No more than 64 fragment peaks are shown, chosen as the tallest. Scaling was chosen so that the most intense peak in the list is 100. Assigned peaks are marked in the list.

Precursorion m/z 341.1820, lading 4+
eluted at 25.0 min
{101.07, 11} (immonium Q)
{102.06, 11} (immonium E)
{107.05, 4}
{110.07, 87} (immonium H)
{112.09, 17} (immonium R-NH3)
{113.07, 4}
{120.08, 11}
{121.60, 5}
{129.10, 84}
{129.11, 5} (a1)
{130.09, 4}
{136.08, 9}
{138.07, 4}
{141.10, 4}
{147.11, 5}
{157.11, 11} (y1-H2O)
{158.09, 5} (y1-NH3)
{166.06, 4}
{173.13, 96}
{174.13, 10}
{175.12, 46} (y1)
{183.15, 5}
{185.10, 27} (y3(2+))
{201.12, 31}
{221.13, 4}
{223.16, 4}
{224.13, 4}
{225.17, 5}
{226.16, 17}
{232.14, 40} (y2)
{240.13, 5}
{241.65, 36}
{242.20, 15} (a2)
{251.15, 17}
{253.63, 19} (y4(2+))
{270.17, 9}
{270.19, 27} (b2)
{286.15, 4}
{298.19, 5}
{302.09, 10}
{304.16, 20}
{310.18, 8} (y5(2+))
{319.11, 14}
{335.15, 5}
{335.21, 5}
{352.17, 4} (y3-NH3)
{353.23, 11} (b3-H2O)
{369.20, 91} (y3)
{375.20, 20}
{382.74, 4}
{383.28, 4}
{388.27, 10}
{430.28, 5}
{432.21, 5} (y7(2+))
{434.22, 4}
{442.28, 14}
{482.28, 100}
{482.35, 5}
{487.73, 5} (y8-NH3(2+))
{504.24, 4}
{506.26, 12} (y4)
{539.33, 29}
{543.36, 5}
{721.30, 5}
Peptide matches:
1. RLTQEDLHHGR, probability 99%
Mods: none
Elemental formula: C56H92N22O18
Precursor error: +2.1 ppm
Backbone bonds with an ion: 7 of 10
Protein match: Sodium/hydrogen exchanger 8 (Slc9a8, Q8R4D1)
Protein positions: 537-547
Order not fixed by the main ion series: R1-L2, T3-Q4, E5-D6

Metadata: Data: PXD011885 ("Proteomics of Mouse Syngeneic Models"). The sample derives from Mus musculus. Lysis in 100 mM sodium carbonate; 20,000 g pellet as membrane fraction solubilised in RIPA; FASP digestion with trypsin/LysC; nano-LC C18 EASY-Spray column on Q Exactive, label-free (LFQ). Experimental condition: strain: EL4; tumor type: T cell lymphoma; extract: membrane-enriched fraction. Cleaved with trypsin. Fragmentation: HCD; instrument: Q Exactive.